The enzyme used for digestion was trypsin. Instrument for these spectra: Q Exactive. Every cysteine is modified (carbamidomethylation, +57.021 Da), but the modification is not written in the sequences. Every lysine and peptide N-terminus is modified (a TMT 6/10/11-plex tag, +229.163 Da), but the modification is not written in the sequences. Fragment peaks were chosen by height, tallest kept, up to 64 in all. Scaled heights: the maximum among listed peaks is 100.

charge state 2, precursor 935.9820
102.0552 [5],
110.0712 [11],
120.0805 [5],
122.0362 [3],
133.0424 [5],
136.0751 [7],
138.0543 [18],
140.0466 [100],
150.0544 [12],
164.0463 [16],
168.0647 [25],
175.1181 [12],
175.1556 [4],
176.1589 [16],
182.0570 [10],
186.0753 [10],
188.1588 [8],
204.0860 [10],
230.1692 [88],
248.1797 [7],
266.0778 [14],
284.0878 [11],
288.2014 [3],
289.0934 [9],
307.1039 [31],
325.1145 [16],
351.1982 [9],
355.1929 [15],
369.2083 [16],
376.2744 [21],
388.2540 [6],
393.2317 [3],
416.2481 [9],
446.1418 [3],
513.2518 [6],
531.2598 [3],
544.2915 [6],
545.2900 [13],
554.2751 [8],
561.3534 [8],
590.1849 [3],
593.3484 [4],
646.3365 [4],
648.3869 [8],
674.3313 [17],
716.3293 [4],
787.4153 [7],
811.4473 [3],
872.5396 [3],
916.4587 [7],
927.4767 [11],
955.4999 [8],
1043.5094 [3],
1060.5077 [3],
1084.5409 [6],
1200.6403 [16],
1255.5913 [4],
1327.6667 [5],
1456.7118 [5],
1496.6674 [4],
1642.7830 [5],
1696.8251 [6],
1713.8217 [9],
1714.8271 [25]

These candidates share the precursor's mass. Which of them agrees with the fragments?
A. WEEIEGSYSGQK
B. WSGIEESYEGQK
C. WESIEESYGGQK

Answer: A
Per candidate, the matched b and y ions number 12 for A, 3 for B and 4 for C.

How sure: near certain
Peak annotations: 102.06 imm. E, 136.08 imm. Y, 230.17 whole tag, 376.27 y1, 388.25 a1, 416.25 b1, 545.29 b2, 561.35 y3, 646.34 a3, 648.39 y4, 674.33 b3, 787.42 b4, 811.45 y5, 916.46 b5, 955.50 y7, 1060.51 b7, 1084.54 y8